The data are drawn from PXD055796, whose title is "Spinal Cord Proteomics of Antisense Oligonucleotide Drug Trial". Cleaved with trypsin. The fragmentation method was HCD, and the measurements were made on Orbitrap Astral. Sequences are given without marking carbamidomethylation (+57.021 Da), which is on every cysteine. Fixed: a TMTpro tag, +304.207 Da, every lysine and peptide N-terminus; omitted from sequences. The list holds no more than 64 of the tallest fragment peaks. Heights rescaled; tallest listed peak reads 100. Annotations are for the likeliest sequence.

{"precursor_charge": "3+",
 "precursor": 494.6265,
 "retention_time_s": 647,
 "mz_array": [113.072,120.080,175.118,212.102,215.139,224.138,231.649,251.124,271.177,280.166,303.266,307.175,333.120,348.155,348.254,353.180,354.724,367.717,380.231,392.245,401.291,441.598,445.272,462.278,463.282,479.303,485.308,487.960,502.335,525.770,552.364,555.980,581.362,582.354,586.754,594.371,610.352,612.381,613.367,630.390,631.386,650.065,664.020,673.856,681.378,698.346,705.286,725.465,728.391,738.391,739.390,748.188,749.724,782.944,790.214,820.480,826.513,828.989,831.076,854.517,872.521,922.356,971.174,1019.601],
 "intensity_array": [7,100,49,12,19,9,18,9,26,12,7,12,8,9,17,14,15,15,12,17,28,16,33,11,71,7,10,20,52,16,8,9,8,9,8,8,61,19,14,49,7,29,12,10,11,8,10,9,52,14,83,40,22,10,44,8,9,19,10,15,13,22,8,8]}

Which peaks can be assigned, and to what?
* 175.118 = y1
* 401.291 = y3
* 502.335 = y4
* 630.390 = y5
* 872.521 = y7
* 1019.601 = y8
* 392.245 = b1
* 463.282 = b2
* 610.352 = b3
* 739.390 = b4
* 271.177 = y2-NH3
* 485.308 = y4-NH3
* 612.381 = y5-H2O
* 613.367 = y5-NH3
* 725.465 = y6-H2O
* 854.517 = y7-H2O
* 445.272 = b2-H2O
* 582.354 = a3
* 215.139 = int TI
* 348.155 = int AFE
* 120.080 = Imm-F

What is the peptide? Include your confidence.
SAFELQTILR
Reliability: confident, 99%